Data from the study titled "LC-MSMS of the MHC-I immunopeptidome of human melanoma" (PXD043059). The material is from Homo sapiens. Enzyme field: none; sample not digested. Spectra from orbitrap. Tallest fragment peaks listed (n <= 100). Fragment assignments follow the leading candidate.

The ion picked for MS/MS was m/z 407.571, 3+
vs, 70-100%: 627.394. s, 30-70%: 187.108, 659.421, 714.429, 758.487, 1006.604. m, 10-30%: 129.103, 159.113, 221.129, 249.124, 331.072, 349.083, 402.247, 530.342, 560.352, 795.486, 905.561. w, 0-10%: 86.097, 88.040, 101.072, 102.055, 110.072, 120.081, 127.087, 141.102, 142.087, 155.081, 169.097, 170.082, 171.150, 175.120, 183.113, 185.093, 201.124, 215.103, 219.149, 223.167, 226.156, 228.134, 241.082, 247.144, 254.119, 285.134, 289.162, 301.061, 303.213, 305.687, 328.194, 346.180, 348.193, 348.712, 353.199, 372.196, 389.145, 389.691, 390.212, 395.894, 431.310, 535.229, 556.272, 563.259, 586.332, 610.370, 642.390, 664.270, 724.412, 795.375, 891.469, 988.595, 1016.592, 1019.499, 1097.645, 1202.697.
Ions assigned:
- 175.120: y1 +R
- 303.213: y2 +K
- 431.310: y3 +K
- 560.352: y4 +E
- 659.421: y5 +V
- 758.487: y6 +V
- 905.561: y7 +F
- 1006.604: y8 +T
- 215.103: b2 +DV
- 642.390: y5-NH3
- 988.595: y8-H2O
- 88.040: a1
- 187.108: a2
- 183.113: internal VT-H2O
- 201.124: internal VT
- 219.149: internal FV-CO
- 221.129: internal TF-CO
- 247.144: internal FV
- 249.124: internal TF
- 348.193: internal VTF
- 102.055: E immonium
- 120.081: F immonium
Match: DVTFVVEKKR 0.99
Formula: C55H93N15O16 | Monoisotopic mass: 1219.6925 Da | Matched intensity: 51% | Cleavages seen: 8 of 9 | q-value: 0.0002 | Protein: BTB/POZ domain-containing protein 9 (BTBD9, Q96Q07) | Order not fixed by the main ion series: D1-V2